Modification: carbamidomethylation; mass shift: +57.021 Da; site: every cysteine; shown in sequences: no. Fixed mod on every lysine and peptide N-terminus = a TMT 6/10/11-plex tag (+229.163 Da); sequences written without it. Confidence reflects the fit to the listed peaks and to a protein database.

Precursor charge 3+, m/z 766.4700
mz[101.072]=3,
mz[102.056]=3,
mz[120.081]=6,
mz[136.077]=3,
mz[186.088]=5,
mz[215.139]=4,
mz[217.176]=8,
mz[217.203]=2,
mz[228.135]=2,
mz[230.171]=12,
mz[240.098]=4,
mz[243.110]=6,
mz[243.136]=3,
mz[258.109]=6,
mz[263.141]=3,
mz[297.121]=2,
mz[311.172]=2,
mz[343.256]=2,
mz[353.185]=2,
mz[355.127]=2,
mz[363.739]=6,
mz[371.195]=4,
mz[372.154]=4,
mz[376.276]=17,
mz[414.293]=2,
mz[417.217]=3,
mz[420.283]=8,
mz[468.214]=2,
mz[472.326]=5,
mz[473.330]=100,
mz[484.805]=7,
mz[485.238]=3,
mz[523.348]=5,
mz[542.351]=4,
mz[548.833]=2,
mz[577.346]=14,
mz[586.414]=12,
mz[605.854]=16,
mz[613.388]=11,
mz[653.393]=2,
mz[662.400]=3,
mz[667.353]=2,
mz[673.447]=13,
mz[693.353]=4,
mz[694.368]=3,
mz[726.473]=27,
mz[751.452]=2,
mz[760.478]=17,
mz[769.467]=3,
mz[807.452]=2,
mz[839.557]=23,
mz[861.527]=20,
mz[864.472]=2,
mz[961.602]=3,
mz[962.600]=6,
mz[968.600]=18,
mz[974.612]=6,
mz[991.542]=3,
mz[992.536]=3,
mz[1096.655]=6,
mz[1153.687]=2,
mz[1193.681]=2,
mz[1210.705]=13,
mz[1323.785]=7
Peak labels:
376.276: y1
473.330: y2
586.414: y3
673.447: y4
760.478: y5
861.527: y6
974.612: y7
343.256: b1
414.293: b2
542.351: b3
613.388: b4
726.473: b5
839.557: b6
968.600: b7
1096.655: b8
1153.687: b9
1210.705: b10
1323.785: b11
1193.681: b10-NH3
186.088: int QG
215.139: int LT
228.135: int GGL
240.098: int EQ-H2O
243.110: int QGG
243.136: int LE
258.109: int EQ
353.185: int LEQ-H2O
371.195: int LEQ
372.154: int EQGG
101.072: imm. Q
102.056: imm. E
230.171: cleaved tag
Likeliest peptide: LAQALLEQGGLLTSSLPK (confident)
Modifications: only the fixed ones; Chemical formula: C98[13C]8H183N23[15N]2O30; Intensity explained: 72%; Measured neutral mass: 2296.388 Da; Stretches of unproven order: none

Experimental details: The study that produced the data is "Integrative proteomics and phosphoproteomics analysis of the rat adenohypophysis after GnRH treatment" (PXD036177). The sample under study is from Rattus norvegicus. Sample conditions: material: adenohypophysis; multiplexed conditions: negative control and GnRH (gonadorelin) treated. The proteins underwent trypsin digestion. The instrument was Q Exactive HF, and the fragmentation method was HCD.